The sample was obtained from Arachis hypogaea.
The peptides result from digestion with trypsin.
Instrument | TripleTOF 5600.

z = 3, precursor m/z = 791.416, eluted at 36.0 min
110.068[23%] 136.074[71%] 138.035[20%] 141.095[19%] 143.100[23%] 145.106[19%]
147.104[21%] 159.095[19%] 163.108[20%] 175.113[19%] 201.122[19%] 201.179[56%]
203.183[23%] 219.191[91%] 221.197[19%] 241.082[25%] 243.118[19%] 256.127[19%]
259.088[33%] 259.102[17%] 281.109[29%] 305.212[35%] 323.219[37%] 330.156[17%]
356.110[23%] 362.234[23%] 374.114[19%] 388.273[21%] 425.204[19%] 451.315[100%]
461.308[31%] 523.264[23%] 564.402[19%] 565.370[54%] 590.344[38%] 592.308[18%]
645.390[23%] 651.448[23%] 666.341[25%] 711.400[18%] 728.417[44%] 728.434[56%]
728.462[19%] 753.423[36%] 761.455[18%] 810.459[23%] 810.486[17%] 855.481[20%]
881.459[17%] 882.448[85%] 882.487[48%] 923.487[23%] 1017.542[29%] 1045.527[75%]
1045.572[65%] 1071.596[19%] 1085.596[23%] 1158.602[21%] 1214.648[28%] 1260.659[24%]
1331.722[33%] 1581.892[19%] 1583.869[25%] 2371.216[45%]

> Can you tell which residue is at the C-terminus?
Lysine, symbol K.

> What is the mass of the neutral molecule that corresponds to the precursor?
2371.226 Da, found by subtracting 1.00728 from the m/z and multiplying the difference by 3.

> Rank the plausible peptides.
(itraq8)-GVEYEYIEEDIYNK(itraq8) (prob. 99%)

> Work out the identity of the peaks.
451.315 is y1; 882.448 is b5; 1045.527 is b6; 136.074 is immonium Y; 565.370 is y2; 728.417 is y3; 590.344 is b3; 753.423 is b4; 305.212 is intact tag; 461.308 is b2; 362.234 is b1; 1085.596 is y6; 1158.602 is b7; 711.400 is y3-NH3

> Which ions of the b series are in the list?
b1, b2, b3, b4, b5, b6 and b7.

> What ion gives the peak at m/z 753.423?
m/z 753.423 is identified as b4, representing the first 4 residues (GVEY), charge 1+.

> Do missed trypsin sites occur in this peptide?
None.

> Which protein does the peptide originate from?
glutathione transferase (Ahy_B03g061677, A0A444ZRE8), residues 46 to 59.